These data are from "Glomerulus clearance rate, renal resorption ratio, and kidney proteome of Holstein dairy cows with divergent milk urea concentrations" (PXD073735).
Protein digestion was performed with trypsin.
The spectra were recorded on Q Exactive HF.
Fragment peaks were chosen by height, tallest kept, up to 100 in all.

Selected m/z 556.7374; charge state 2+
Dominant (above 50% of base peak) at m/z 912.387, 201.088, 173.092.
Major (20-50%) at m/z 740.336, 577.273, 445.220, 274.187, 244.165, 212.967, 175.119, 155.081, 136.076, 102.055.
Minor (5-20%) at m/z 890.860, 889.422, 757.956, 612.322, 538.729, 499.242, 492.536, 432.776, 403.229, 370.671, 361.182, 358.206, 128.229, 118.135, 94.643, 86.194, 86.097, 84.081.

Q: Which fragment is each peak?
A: 102.055 = imm(E), 136.076 = imm(Y), 173.092 = a2, 175.119 = y1, 201.088 = b2, 274.187 = y2, 370.671 = y5²⁺, 403.229 = y3, 577.273 = y4, 740.336 = y5, 912.387 = y7

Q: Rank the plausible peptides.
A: AEGDYC[Propionamide]EVR 0.99

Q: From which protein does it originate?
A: Cation-independent mannose-6-phosphate receptor (IGF2R, P08169), residues 1231 to 1239.